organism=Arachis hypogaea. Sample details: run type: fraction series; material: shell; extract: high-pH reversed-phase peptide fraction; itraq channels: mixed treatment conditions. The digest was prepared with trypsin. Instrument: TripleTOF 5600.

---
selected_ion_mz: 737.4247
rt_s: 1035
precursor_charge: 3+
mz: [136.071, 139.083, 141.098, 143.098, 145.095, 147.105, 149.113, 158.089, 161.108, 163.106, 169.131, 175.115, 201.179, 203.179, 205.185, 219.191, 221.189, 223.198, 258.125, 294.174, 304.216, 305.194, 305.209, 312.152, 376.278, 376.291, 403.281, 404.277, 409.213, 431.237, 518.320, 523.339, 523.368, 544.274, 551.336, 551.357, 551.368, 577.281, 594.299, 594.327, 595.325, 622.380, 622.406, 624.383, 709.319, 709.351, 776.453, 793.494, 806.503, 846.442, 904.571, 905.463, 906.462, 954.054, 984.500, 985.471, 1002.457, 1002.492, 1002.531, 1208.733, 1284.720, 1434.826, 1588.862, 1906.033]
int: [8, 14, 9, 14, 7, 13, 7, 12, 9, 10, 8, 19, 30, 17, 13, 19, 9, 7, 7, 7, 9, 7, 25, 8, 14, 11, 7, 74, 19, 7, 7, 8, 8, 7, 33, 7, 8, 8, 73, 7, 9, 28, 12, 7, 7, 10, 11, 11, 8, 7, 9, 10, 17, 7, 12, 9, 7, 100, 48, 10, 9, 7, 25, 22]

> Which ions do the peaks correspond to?
- 175.115: y1 +R
- 431.237: y4 +QGA
- 594.299: y5 +Y
- 709.319: y6 +D
- 1002.492: y9 +PPV
- 1588.862: y12 +PGK(itraq8)
- 404.277: b1 +(itraq8)-V
- 551.336: b2 +F
- 622.380: b3 +A
- 776.453: b5 +PG
- 1208.733: b6 +K(itraq8)
- 158.089: y1-NH3
- 985.471: y9-NH3
- 376.278: a1
- 312.152: int PVD
- 305.209: intact tag

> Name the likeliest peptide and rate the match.
(itraq8)-VFAPGK(itraq8)PPVDYQGAR 99%

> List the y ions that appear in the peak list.
y1, y4, y5, y6, y9 and y12.

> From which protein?
protein disulfide-isomerase (Ahy_B07g088217, A0A444YDZ8), residues 111 to 125; number of other genes with the same peptide: 1.